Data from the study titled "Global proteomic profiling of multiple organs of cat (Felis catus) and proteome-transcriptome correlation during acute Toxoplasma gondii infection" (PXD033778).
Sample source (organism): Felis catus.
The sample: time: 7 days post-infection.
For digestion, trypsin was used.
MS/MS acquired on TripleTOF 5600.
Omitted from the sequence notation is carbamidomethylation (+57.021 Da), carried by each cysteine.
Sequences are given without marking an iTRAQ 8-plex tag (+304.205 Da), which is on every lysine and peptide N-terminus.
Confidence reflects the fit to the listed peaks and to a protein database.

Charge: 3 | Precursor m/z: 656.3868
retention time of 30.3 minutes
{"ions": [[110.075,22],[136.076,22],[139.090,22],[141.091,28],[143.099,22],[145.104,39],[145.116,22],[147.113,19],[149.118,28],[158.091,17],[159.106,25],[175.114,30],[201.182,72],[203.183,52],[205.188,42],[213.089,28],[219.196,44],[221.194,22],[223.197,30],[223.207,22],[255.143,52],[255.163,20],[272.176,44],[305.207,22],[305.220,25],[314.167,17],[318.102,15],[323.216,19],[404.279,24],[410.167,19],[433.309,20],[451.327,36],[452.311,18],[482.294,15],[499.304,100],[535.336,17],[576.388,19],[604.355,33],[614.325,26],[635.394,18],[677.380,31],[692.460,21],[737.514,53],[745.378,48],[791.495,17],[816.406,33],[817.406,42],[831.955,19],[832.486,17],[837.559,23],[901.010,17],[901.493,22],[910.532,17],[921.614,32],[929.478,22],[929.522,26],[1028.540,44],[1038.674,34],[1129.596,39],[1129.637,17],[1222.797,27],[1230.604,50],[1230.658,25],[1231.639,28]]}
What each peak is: 272.18 [y2 +PR] | 499.30 [y4 +QV] | 614.33 [y5 +D] | 745.38 [y6 +M] | 816.41 [y7 +A] | 929.48 [y8 +L] | 1028.54 [y9 +V] | 1129.60 [y10 +T] | 1230.66 [y11 +T] | 737.51 [b1 +K] | 1038.67 [b4 +TTV] | 576.39 [b5++ +L] | 1222.80 [b6 +A] | 158.09 [y1-NH3] | 255.14 [y2-NH3] | 921.61 [b3-H2O]
Sequences that fit:
#1 KTTVLAMDQVPR, probability 0.99
Chemical formula: C72[13C]14H151N23[15N]2O24S | Theoretical neutral mass: 1966.1495 Da | Bonds covered: 9 of 11 | Species: Felis catus | Precursor neutral mass: 1966.139 Da